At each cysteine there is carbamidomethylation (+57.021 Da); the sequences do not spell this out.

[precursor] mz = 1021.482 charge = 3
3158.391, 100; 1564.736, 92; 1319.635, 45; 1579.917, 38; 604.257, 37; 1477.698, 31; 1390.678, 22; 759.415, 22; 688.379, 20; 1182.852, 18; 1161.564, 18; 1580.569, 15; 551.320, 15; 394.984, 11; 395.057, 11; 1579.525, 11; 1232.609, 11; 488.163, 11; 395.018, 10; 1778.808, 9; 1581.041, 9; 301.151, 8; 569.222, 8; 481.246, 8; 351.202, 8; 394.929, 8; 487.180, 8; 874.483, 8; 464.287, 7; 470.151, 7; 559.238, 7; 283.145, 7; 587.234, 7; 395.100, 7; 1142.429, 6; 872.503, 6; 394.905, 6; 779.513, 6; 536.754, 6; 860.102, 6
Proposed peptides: {"TSDSNVIFYGLSDVSSASACEIAHSLGFK": "99%"}
Elemental formula: C133H204N34O47S | Backbone bonds with an ion: 13 of 28 | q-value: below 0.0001 | Taxon: Schistosoma mansoni | Residues whose order the peaks leave open: T1-V6, I7-V14, C20-E21, G27-K29
Fragment matches:
3158.391, 100 <?>; 1564.736, 92 <y15>; 1319.635, 45 <y12>; 1579.917, 38 <?>; 604.257, 37 <b6>; 1477.698, 31 <y14>; 1390.678, 22 <y13>; 759.415, 22 <y7>; 688.379, 20 <y6>; 1182.852, 18 <?>; 1161.564, 18 <y10>; 1580.569, 15 <?>; 551.320, 15 <y5>; 394.984, 11 <?>; 395.057, 11 <?>; 1579.525, 11 <?>; 1232.609, 11 <y11>; 488.163, 11 <b5-NH3>; 395.018, 10 <?>; 1778.808, 9 <?>; 1581.041, 9 <?>; 301.151, 8 <internal SNV>; 569.222, 8 <?>; 481.246, 8 <internal IFYG>; 351.202, 8 <y3>; 394.929, 8 <?>; 487.180, 8 <b5-H2O>; 874.483, 8 <?>; 464.287, 7 <y4>; 470.151, 7 <?>; 559.238, 7 <?>; 283.145, 7 <?>; 587.234, 7 <b6-NH3>; 395.100, 7 <?>; 1142.429, 6 <?>; 872.503, 6 <y8>; 394.905, 6 <?>; 779.513, 6 <?>; 536.754, 6 <?>; 860.102, 6 <?>

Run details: The origin of the sample is Schistosoma mansoni. The study maps the proteins of the esophagus and gut of adult Schistosoma mansoni to find vaccine candidates targeted by protective immunity. Dissected esophageal fragments and male heads were compared by shotgun proteomics with the posterior third of the male body, used as a reference proteome for relative quantification. Experimental condition: material: esophageal fragment; time: adult, 45 days after mouse infection. For digestion, trypsin was used.